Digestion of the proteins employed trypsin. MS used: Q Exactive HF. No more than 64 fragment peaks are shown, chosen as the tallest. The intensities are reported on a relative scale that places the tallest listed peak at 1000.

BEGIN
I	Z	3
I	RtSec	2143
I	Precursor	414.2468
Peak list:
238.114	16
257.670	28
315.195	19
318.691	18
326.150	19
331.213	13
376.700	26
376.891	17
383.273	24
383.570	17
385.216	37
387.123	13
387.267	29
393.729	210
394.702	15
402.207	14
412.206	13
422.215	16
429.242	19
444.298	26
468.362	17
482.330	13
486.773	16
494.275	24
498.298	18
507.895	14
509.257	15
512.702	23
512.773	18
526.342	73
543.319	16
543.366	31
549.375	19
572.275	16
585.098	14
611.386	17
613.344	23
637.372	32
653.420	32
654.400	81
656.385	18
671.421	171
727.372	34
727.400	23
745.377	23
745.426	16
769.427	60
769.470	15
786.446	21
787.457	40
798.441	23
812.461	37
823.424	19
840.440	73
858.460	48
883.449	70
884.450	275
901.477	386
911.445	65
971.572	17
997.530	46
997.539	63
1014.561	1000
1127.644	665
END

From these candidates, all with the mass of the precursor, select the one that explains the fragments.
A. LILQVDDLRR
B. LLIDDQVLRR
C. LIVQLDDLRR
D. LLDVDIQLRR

Final answer: B, LLIDDQVLRR.

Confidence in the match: secure
Annotated peaks: 331.213 y2, 444.298 y3, 543.366 y4, 671.421 y5, 786.446 y6, 393.729 y6++, 901.477 y7, 1014.561 y8, 1127.644 y9, 526.342 y4-NH3, 654.400 y5-NH3, 769.427 y6-NH3, 385.216 y6-NH3++, 884.450 y7-NH3, 997.539 y8-NH3